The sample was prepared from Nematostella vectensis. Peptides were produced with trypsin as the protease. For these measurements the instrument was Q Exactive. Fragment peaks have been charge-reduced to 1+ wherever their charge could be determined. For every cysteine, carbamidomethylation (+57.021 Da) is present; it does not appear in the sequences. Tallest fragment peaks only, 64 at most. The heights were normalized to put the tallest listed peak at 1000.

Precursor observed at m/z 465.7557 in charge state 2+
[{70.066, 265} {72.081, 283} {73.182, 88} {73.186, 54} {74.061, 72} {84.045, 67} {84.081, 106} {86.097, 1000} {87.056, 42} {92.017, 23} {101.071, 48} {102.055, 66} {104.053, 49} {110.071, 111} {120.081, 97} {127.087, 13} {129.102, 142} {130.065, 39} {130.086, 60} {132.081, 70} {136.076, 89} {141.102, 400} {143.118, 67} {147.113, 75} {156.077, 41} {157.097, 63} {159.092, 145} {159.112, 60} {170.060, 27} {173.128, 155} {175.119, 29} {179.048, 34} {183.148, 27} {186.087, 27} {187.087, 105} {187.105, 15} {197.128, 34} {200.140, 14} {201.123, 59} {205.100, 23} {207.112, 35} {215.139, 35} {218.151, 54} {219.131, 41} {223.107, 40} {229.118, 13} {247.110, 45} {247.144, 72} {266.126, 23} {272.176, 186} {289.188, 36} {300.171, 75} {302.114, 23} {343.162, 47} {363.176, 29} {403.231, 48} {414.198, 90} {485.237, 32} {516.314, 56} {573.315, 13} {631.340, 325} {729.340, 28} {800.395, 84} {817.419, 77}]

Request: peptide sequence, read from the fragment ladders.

The precursor, m/z 465.7557 with charge state 2+, has neutral mass 929.497 Da.

Series: y; read from: C-terminus; start: water plus a proton (19.018):
y1 147.113: +128.095 = K
y2 218.151: +71.038 = A
y3 289.188: +71.037 = A
y4 403.231: +114.043 = N
y5 516.314: +113.083 = L/I
y6 631.340: +115.026 = D
y7 817.419: +186.079 = W
How far from the last y ion to MH+? 113.09 = L/I

Match: LWDINAAK, calculated mass 929.497 Da. Caveat: nothing in these steps tells L from I.

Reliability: 0.99
Ion assignments: Imm-L/I 86.097, y6 631.340, a2 272.176, Imm-W 159.092, y1-H2O 129.102, Imm-K-NH3 84.081, int(DINA) 414.198, y7-NH3 800.395, y7 817.419, b2 300.171, y1 147.113, y1-NH3 130.086, y2-NH3 201.123, y5 516.314, y2 218.151, y4 403.231, int(DIN) 343.162, Imm-N 87.056, y3 289.188, int(NA) 186.087, int(WD) 302.114, y2-H2O 200.140, int(DI) 229.118